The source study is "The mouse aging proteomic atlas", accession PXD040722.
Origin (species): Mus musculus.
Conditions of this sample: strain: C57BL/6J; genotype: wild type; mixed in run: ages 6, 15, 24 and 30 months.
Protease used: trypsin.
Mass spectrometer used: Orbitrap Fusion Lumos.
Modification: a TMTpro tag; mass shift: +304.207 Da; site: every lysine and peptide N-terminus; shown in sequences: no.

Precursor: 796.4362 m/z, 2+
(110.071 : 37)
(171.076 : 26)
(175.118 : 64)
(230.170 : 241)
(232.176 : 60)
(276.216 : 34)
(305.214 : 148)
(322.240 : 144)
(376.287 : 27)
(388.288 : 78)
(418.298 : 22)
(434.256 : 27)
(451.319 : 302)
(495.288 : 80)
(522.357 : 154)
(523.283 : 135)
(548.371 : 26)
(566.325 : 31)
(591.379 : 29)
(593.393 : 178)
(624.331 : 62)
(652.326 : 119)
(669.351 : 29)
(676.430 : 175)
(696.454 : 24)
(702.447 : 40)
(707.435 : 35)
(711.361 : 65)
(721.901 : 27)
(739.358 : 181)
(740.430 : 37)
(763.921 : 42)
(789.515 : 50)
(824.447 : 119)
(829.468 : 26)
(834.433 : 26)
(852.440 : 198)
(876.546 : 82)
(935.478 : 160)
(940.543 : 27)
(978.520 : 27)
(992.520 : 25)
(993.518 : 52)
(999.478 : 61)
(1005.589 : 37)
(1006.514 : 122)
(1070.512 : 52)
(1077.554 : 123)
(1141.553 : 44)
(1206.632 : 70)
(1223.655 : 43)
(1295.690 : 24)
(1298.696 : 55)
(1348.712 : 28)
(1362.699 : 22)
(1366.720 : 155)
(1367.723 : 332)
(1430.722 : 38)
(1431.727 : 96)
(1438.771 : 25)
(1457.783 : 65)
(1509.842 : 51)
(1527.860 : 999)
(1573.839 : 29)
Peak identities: y1 (451.319) | y2 (522.357) | y3 (593.393) | y4 (740.430) | y6 (940.543) | b1 (523.283) | b2 (652.326) | b3 (739.358) | b4 (852.440) | b5 (999.478) | b6 (1070.512) | b7 (1141.553) | y4-CH4SO (676.430) | y5-CH4SO (789.515) | y6-CH4SO (876.546) | y7-CH4SO (1005.589) | b4-H2O (834.433) | b5-CH4SO (935.478) | b6-CH4SO (1006.514) | b7-CH4SO (1077.554) | a1 (495.288) | a2 (624.331) | a3 (711.361) | a4 (824.447) | cleaved tag (305.214)
Candidate peptides:
1. W[+31.9898]ESLM[+15.9949]AAK, 0.90
Mods: dioxidation on W1 and oxidation on M5
Formula: C58[13C]14H116N12[15N]4O21S
Error: +0.4 ppm
Bonds covered: 7 of 7
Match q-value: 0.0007
From protein: Centrosomal protein of 135 kDa (Cep135, Q6P5D4)